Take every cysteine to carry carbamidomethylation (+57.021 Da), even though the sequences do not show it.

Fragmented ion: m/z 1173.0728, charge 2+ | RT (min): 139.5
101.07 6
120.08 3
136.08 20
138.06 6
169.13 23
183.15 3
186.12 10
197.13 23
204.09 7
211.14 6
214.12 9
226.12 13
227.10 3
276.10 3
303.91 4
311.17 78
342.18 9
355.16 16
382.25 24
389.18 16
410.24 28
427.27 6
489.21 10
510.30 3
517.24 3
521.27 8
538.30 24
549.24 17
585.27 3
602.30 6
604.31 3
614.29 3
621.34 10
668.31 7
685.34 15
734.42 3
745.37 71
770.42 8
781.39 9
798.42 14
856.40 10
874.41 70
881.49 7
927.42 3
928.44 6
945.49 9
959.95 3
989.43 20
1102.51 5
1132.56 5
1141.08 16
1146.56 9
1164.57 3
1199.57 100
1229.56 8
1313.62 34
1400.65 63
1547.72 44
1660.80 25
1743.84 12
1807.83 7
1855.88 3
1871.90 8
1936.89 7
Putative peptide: PVNVQM(ox)LFSNPLDEPVRDCV
Posterior probability: 0.99
Formula: C101H161N27O33S2
Precursor error: +5.1 ppm
Share of listed intensity explained: 86%
Source protein: Protein-glutamine gamma-glutamyltransferase E (TGM3, Q08188)
Residues: 610-629
Precursor neutral mass: 2344.131 Da
Marked peaks:
101.07 6 imm(Q)
120.08 3 imm(F)
136.08 20 ?
138.06 6 ?
169.13 23 a2
183.15 3 int. PL-28
186.12 10 int. VN-28
197.13 23 b2
204.09 7 ?
211.14 6 int. PL
214.12 9 int. VN
226.12 13 ?
227.10 3 int. EP
276.10 3 int. QM(ox)
303.91 4 ?
311.17 78 b3
342.18 9 int. NVQ
355.16 16 ?
382.25 24 a4
389.18 16 int. QM(ox)L
410.24 28 b4
427.27 6 ?
489.21 10 int. NVQM(ox)
510.30 3 a5
517.24 3 ?
521.27 8 b5-17
538.30 24 b5
549.24 17 y4
585.27 3 ?
602.30 6 ?
604.31 3 ?
614.29 3 ?
621.34 10 b6-64
668.31 7 b6-17
685.34 15 b6
734.42 3 b7-64
745.37 71 y6
770.42 8 a7
781.39 9 b7-17
798.42 14 b7
856.40 10 y7-18
874.41 70 y7
881.49 7 b8-64
927.42 3 ?
928.44 6 ?
945.49 9 b8
959.95 3 ?
989.43 20 y8
1102.51 5 y9
1132.56 5 ?
1141.08 16 ?
1146.56 9 b10
1164.57 3 ?
1199.57 100 y10
1229.56 8 ?
1313.62 34 y11
1400.65 63 y12
1547.72 44 y13
1660.80 25 y14
1743.84 12 y15-64
1807.83 7 y15
1855.88 3 ?
1871.90 8 y16-64
1936.89 7 ?

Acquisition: organism=Homo sapiens. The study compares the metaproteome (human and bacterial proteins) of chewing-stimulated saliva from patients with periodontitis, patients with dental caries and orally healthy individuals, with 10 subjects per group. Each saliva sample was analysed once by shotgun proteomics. Sample details: material: stimulated saliva; extract: LysC and trypsin digest; method: nano-LC C18 reversed phase, Q Exactive HF, top12 DDA HCD. Fragmentation type: HCD.